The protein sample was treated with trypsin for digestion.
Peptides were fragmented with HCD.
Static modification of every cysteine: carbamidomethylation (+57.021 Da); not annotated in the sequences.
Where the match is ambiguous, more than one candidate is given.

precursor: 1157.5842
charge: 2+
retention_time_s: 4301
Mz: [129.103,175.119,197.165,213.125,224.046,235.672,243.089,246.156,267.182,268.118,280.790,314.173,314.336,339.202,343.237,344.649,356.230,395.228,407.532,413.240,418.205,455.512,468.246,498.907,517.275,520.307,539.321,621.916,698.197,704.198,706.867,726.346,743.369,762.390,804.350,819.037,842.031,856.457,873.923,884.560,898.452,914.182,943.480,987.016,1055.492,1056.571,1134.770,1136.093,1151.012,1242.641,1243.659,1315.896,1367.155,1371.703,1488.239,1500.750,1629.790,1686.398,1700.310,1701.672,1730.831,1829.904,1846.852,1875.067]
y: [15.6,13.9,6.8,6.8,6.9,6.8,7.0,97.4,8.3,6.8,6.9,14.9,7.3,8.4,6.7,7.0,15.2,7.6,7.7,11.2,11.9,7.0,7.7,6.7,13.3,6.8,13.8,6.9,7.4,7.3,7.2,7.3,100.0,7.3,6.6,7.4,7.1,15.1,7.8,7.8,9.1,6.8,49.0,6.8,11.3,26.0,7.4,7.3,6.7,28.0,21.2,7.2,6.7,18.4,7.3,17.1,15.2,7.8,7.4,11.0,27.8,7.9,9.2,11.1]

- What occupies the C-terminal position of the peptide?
  R (arginine).

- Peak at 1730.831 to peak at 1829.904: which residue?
  The residue mass of valine (V) is 99.068, which matches the gap of 99.073.

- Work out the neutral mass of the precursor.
  In daltons, 2313.154, from (m/z − 1.00728) × 2.

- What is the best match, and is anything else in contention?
  (carb)-KLAEVTEEEWLSIPEVGDAR (confidence 0.99)

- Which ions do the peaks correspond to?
  y(1) 175.119, y(2) 246.156, b(2)-H2O 267.182, internal-LAE 314.173, b(3)-NH3 339.202, b(3) 356.230, internal-LAEV 413.240, y(4) 418.205, b(4)-NH3 468.246, y(5) 517.275, y(7)-NH3 726.346, y(7) 743.369, y(8) 856.457, b(8) 943.480, b(9)-NH3 1055.492, y(10) 1056.571, y(11) 1242.641, b(11) 1371.703, y(13) 1500.750, y(14) 1629.790, y(15) 1730.831, y(16) 1829.904

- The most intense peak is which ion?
  m/z 743.369, ion y(7), the last 7 residues (PEVGDAR), charge 1+.

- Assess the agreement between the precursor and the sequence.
  Using the theoretical m/z of 1157.5817, one obtains an error of +2.2 ppm.

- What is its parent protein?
  Pre-mRNA-processing factor 6 (PRPF6, O94906), residues 148 to 167.